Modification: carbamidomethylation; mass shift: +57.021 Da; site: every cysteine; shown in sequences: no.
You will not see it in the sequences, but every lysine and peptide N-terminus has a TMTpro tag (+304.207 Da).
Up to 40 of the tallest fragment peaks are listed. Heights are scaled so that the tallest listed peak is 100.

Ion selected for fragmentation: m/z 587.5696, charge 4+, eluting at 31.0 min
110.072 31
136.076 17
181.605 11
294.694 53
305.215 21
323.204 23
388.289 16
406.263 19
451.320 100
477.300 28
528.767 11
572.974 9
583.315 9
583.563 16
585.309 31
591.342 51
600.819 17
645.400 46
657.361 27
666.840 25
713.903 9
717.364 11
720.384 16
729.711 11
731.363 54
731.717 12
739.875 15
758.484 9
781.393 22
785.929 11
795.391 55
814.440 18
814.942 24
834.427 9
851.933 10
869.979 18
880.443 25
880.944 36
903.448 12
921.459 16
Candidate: TANEGGSLLYEQLGHK, carrying a sodium ion in place of a proton (+21.982 Da) at an undetermined site
Match confidence: 0.90
From protein: Sodium-coupled neutral amino acid symporter 2 (Slc38a2, Q8CFE6)
Position in protein: 125-140
Annotation: {"110.072": "immonium H", "136.076": "immonium Y", "294.694": "y2^2", "305.215": "cleaved tag", "323.204": "y3^2", "406.263": "b1", "451.320": "y1", "477.300": "b2", "583.315": "prec-17^4", "583.563": "prec-17^4 isotope", "591.342": "b3", "600.819": "y7^2", "645.400": "y3", "657.361": "y8^2", "713.903": "y9^2", "720.384": "b4", "758.484": "y4", "785.929": "y11^2", "814.440": "y12^2", "814.942": "y12^2 isotope", "834.427": "b6", "903.448": "b7-18", "921.459": "b7"}

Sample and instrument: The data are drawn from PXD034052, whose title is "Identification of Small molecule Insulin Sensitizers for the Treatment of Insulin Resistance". The material is from Mus musculus. The peptides come from proteins digested with trypsin. Instrument: Orbitrap Eclipse (fragmentation by HCD).